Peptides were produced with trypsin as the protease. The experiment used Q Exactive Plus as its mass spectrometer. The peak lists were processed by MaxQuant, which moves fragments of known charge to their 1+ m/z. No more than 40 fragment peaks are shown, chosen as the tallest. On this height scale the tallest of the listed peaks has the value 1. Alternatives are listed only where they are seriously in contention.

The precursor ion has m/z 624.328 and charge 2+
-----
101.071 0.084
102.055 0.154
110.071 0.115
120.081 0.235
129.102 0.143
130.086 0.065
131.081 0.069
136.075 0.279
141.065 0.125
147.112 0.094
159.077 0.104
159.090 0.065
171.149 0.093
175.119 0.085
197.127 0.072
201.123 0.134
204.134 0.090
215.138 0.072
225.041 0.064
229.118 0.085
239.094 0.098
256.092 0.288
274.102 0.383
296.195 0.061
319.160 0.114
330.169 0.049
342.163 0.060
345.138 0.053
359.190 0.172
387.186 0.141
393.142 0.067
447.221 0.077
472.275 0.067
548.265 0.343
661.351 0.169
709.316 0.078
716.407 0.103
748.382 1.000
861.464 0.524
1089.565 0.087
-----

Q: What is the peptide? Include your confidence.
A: GTDLLSITQDGK, very strong

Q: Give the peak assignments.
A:
101.071 imm(Q)
129.102 y1-18
130.086 y1-17
131.081 a2
141.065 b2-18
147.112 y1
159.077 b2
197.127 int. IT-18
201.123 int. LS
204.134 y2
215.138 int. IT
229.118 int. DL
256.092 b3-18
274.102 b3
319.160 y3
345.138 int. TQD
359.190 a4
387.186 b4
447.221 y4
548.265 y5
661.351 y6
748.382 y7
861.464 y8
1089.565 y10